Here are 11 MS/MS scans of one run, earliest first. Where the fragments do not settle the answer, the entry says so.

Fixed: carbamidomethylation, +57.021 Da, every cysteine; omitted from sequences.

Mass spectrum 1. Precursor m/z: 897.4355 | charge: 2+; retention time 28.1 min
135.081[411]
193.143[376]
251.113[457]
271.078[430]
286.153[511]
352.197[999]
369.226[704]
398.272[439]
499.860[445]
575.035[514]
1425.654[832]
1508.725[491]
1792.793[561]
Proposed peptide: ERTTSTASSTSSAASPPR
Confidence: low
Peak annotations:
  286.15 b2
  352.20 y3-NH3
  369.23 y3
  1425.65 b15
  1508.73 y16

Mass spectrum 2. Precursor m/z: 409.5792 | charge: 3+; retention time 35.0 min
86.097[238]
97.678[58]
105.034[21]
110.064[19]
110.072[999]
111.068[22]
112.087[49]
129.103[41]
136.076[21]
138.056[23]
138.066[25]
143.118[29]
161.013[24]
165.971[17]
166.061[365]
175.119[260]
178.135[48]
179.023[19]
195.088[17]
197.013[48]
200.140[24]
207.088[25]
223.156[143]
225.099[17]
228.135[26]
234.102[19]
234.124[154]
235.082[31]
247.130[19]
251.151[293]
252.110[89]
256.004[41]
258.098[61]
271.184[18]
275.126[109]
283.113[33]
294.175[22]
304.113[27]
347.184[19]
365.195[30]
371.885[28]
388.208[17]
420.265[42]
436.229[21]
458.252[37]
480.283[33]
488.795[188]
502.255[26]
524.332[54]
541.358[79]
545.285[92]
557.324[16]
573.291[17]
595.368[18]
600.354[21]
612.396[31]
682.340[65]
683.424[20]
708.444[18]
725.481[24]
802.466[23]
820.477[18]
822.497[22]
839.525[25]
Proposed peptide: IHHNLAPIRR
Confidence: very high
Peak annotations:
  86.10 imm(L/I)
  110.07 imm(H)
  112.09 imm(R-NH3)
  175.12 y1
  200.14 internal NL-CO
  223.16 a2
  228.14 internal NL
  247.13 internal HH-CO
  251.15 b2
  252.11 internal HN
  271.18 y4^2
  275.13 internal HH
  365.20 internal HNL
  371.89 y9^3
  388.21 b3
  420.27 y7^2
  436.23 internal HNLA
  480.28 y8-NH3^2
  488.80 y8^2
  502.26 b4
  524.33 y4-NH3
  541.36 y4
  557.32 y9^2
  595.37 y5-NH3
  612.40 y5
  725.48 y6
  822.50 y7-NH3
  839.53 y7

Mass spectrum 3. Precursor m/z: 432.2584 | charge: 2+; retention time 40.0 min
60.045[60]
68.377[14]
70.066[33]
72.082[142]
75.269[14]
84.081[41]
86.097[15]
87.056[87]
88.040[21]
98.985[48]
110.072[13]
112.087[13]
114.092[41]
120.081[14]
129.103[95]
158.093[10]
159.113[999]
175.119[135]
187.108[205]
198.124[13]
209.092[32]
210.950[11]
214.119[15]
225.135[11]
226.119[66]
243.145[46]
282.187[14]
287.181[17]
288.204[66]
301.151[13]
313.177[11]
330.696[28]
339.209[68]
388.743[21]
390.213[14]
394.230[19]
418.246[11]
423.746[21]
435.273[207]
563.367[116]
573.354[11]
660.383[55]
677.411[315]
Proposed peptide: SVNKFLR
Confidence: very high
Peak annotations:
  60.05 a1
  72.08 imm(V)
  84.08 imm(K-NH3)
  86.10 imm(L/I)
  87.06 imm(N)
  112.09 imm(R-NH3)
  120.08 imm(F)
  158.09 y1-NH3
  159.11 a2
  175.12 y1
  187.11 b2
  214.12 internal VN
  243.15 internal NK
  282.19 y4^2
  288.20 y2
  301.15 b3
  330.70 y5-NH3^2
  339.21 y5^2
  388.74 y6^2
  390.21 internal NKF
  418.25 y3-NH3
  423.75 prec-NH3^2
  435.27 y3
  563.37 y4
  660.38 y5-NH3
  677.41 y5

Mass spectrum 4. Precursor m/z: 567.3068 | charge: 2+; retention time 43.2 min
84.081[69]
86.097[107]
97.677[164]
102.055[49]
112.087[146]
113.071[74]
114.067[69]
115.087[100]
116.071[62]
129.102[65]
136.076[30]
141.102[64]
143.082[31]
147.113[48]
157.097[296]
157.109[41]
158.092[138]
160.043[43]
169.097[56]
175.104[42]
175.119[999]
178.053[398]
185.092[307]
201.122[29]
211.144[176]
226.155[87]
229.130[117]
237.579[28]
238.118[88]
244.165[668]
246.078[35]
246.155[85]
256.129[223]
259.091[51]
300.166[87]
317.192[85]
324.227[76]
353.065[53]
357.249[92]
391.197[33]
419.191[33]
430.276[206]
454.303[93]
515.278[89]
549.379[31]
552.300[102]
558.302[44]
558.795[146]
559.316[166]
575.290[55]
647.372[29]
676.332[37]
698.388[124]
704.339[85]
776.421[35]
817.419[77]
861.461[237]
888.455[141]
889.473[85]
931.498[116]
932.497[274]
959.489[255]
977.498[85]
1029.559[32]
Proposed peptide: SPAYREIAAR
Confidence: very high
Peak annotations:
  86.10 imm(L/I)
  102.06 imm(E)
  112.09 imm(R-NH3)
  115.09 internal AA-CO
  136.08 imm(Y)
  141.10 internal PA-CO
  143.08 internal AA
  157.10 a2
  157.11 y1-H2O
  158.09 y1-NH3
  169.10 internal PA
  175.12 y1
  185.09 b2
  229.13 y2-NH3
  238.12 b3-H2O
  246.16 y2
  256.13 b3
  300.17 y3-NH3
  317.19 y3
  391.20 a4
  419.19 b4
  430.28 y4
  515.28 y9-NH3^2
  558.30 prec-H2O^2
  558.80 prec-NH3^2
  559.32 y5
  575.29 b5
  698.39 y6-NH3
  704.34 b6
  817.42 b7
  861.46 y7-NH3
  888.46 b8
  931.50 y8-H2O
  932.50 y8-NH3
  959.49 b9

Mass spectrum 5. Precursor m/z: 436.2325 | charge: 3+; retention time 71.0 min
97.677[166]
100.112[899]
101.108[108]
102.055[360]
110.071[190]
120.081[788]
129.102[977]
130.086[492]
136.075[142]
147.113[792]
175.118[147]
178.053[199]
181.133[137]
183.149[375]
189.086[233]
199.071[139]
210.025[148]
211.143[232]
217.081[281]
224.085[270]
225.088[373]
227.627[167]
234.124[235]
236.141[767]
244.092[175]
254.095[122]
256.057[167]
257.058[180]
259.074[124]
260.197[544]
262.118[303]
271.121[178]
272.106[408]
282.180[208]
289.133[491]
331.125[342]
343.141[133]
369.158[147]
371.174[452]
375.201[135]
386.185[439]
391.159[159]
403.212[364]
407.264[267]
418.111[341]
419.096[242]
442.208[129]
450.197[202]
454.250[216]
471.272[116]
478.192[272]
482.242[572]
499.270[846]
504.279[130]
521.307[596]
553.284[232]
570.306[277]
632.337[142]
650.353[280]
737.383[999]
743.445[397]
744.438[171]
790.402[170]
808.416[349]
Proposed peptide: KCPIASENFLK
Confidence: very high
Peak annotations:
  101.11 a1
  102.06 imm(E)
  120.08 imm(F)
  129.10 y1-H2O
  130.09 y1-NH3
  147.11 y1
  183.15 internal PI-CO
  189.09 internal SE-CO
  199.07 internal SE-H2O
  211.14 internal PI
  217.08 internal SE
  234.12 internal NF-CO
  244.09 internal EN
  260.20 y2
  262.12 internal NF
  271.12 b2-H2O
  272.11 b2-NH3
  282.18 internal PIA
  289.13 b2
  331.13 internal SEN
  369.16 b3-NH3
  371.17 internal CPI
  375.20 internal NFL
  386.19 b3
  391.16 internal ENF
  407.26 y3
  442.21 internal CPIA
  471.27 a4
  478.19 internal SENF
  482.24 b4-NH3
  499.27 b4
  504.28 y4-NH3
  521.31 y4
  553.28 b5-NH3
  570.31 b5
  632.34 y5-H2O
  650.35 y5
  737.38 y6
  790.40 y7-H2O
  808.42 y7

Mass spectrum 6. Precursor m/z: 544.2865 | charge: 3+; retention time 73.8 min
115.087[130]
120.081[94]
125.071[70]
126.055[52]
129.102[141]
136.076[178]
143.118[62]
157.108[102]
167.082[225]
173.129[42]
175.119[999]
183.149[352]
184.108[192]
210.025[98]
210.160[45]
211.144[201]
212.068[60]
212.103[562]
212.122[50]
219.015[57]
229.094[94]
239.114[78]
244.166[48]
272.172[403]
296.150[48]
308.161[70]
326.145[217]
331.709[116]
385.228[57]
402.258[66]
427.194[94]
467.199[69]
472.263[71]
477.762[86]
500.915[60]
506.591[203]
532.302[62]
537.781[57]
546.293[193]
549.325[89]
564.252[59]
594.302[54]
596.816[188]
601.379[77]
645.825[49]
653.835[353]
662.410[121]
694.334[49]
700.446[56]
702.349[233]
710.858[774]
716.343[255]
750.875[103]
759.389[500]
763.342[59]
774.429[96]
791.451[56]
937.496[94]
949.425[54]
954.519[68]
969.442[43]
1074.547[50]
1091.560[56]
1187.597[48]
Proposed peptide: LPNNTHYELFARR
Confidence: very high
Peak annotations:
  120.08 imm(F)
  136.08 imm(Y)
  157.11 y1-H2O
  175.12 y1
  183.15 a2
  184.11 internal PN-CO
  211.14 b2
  212.10 internal PN
  229.09 internal NN
  239.11 internal TH
  308.16 b3-NH3
  326.15 internal PNN
  331.71 y5^2
  385.23 y3-NH3
  402.26 y3
  427.19 internal PNNT
  467.20 internal NNTH
  477.76 y7^2
  506.59 y12^3
  532.30 y4-NH3
  537.78 y8-NH3^2
  546.29 y8^2
  549.33 y4
  564.25 internal PNNTH
  596.82 y9^2
  653.84 y10^2
  662.41 y5
  702.35 y11-NH3^2
  710.86 y11^2
  750.88 y12-NH3^2
  759.39 y12^2
  774.43 y6-NH3
  791.45 y6
  937.50 y7-NH3
  954.52 y7
  969.44 b8
  1074.55 y8-NH3

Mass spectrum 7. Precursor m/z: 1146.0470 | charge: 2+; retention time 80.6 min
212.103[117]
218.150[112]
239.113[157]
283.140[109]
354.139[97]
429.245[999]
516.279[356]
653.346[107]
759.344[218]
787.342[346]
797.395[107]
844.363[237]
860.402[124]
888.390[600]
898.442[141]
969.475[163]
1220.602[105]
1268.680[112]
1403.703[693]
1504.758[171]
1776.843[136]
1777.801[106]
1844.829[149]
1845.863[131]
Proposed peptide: (pyro)-QLYFDHTPSHLATSGHSPNAK
Confidence: high
Peak annotations:
  212.10 internal PN
  218.15 y2
  239.11 internal HT
  283.14 internal PNA
  354.14 internal DHT
  429.25 y4
  516.28 y5
  653.35 y6
  759.34 a6
  787.34 b6
  797.40 y8
  888.39 b7
  898.44 y9
  969.48 y10
  1403.70 y14
  1504.76 y15
  1844.83 b17-H2O

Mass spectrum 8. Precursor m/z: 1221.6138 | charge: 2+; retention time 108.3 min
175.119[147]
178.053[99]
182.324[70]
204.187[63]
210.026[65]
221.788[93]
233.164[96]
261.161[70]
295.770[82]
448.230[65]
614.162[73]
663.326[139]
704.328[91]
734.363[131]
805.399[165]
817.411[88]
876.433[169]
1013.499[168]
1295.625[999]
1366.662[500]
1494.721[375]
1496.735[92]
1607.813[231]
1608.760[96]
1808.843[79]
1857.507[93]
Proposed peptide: FLEGTSSLLQAPNAHAAAGASCLR
Confidence: very high
Peak annotations:
  175.12 y1
  233.16 a2
  261.16 b2
  448.23 y3
  663.33 y6
  704.33 b7-H2O
  734.36 y7
  805.40 y8
  817.41 b8-H2O
  876.43 y9
  1013.50 y10
  1295.63 y13
  1366.66 y14
  1494.72 y15
  1607.81 y16

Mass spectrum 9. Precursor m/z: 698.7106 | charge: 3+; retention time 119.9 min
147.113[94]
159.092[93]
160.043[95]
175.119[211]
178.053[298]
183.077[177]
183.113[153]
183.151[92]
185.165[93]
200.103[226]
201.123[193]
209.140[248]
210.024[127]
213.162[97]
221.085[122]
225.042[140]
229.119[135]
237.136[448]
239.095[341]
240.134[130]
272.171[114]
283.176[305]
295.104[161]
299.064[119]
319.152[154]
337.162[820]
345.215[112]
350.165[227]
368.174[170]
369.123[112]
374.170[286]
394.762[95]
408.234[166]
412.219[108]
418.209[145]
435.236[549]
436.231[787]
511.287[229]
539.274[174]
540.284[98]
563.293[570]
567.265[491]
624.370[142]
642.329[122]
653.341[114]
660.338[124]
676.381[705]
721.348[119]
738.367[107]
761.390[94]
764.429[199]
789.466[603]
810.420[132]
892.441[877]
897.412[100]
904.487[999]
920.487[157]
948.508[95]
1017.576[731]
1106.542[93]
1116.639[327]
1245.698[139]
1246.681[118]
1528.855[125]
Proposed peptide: AQHVMPGKEVLDLIQPRY
Confidence: very high
Peak annotations:
  183.08 b2-NH3
  185.17 internal VL-CO
  200.10 b2
  201.12 internal EV-CO
  209.14 internal HV-CO
  213.16 internal VL
  229.12 internal EV
  237.14 internal HV
  283.18 internal PGK
  319.15 b3-H2O
  337.16 b3
  368.17 internal HVM
  408.23 a4
  412.22 internal PGKE
  418.21 y3-NH3
  435.24 y3
  436.23 b4
  511.29 internal PGKEV
  539.27 b10^2
  563.29 y4
  567.27 b5
  624.37 internal PGKEVL
  653.34 b12^2
  676.38 y5
  721.35 b7
  764.43 y13^2
  789.47 y6
  904.49 y7
  948.51 b17-NH3^2
  1017.58 y8
  1116.64 y9
  1245.70 y10

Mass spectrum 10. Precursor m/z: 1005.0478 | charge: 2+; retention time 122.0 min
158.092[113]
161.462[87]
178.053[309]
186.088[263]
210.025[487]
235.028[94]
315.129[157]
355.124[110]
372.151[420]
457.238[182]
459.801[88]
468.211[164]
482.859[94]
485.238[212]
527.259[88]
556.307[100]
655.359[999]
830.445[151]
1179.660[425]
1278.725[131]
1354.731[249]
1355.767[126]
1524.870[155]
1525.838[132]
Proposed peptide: NAEGIVFVPDKALPPWQK
Confidence: high
Peak annotations:
  158.09 a2
  186.09 b2
  315.13 b3
  355.12 b4-NH3
  372.15 b4
  468.21 b5-NH3
  485.24 b5
  655.36 y5
  830.45 b8
  1179.66 y10
  1278.73 y11
  1354.73 b13
  1524.87 y13

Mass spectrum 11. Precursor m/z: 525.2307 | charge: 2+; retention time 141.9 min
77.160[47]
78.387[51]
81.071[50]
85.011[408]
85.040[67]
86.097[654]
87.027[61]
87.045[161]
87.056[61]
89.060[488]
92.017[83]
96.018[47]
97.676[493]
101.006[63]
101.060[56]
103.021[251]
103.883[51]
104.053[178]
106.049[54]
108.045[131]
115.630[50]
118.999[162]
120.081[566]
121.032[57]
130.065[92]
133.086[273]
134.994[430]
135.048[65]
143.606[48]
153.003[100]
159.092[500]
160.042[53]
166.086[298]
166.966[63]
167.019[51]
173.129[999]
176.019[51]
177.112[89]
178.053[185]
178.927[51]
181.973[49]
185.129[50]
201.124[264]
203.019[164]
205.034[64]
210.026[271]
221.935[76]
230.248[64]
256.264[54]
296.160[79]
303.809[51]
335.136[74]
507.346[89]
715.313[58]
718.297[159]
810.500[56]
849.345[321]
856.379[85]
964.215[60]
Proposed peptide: LSCFYM(ox)GR
Confidence: low
Peak annotations:
  86.10 imm(L/I)
  104.05 imm(M)
  120.08 imm(F)
  173.13 a2
  201.12 b2
  849.35 y6

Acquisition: Species listed for the study: Leishmania tarentolae and Trypanosoma cruzi cruzi. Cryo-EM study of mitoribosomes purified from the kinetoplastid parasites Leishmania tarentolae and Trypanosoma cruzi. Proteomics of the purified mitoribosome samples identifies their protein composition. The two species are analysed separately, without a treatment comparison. Digestion: trypsin. Acquired on Q Exactive with HCD.